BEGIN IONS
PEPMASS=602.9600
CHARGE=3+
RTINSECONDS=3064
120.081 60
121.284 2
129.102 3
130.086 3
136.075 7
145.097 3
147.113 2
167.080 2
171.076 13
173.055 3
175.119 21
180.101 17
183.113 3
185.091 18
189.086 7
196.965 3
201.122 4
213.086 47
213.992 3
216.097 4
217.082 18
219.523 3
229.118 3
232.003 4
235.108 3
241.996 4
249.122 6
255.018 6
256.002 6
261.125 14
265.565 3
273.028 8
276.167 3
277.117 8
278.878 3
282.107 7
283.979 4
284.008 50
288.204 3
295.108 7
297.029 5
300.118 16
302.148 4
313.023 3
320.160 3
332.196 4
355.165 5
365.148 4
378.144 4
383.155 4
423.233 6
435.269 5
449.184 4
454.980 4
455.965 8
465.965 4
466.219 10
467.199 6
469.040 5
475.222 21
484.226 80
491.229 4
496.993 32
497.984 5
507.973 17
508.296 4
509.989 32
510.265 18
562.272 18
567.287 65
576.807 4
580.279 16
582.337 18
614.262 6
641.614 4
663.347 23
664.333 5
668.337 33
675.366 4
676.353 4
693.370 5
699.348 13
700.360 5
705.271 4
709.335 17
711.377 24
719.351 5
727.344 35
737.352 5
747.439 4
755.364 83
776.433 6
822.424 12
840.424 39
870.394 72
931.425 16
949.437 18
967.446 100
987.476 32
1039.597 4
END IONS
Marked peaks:
- immonium F, 120.081
- internal-ST-H2O, 171.076
- y1, 175.119
- internal-PD-CO, 185.091
- internal-ST, 189.086
- internal-PD, 213.086
- internal-SF, 235.108
- internal-FT, 249.122
- b2, 261.125
- y2, 276.167
- internal-PDS-H2O, 282.107
- internal-M(ox)F, 295.108
- internal-PDS, 300.118
- internal-FTA-H2O, 302.148
- internal-FTA, 320.160
- internal-AFL, 332.196
- y3, 423.233
- y9-H2O²⁺, 475.222
- y9²⁺, 484.226
- b4-H2O, 491.229
- y4, 510.265
- b5-H2O, 562.272
- y5, 567.287
- b5, 580.279
- b6-CH4SO, 663.347
- y6, 668.337
- a6, 699.348
- b6-H2O, 709.335
- b6, 727.344
- y7-H2O, 737.352
- y7, 755.364
- b7-CH4SO, 776.433
- b7-H2O, 822.424
- b7, 840.424
- y8, 870.394
- y9-H2O, 949.437
- y9, 967.446
Possible peptides:
1. LM(ox)FTAFLPDSTGSFTR [0.99]
Modifications: oxidation on M2
Error: -4.2 ppm
Intensity explained: 65%
Bond coverage: 12 of 15
Source protein: Nuclear factor NF-kappa-B p105 subunit (NFKB1, P19838)
Organism: Homo sapiens
Observed mass: 1805.858 Da
Order taken from the database: L1-M2, F3-A5

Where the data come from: The biological material was derived from Homo sapiens. The protease here was trypsin. Ion dissociation was performed by HCD.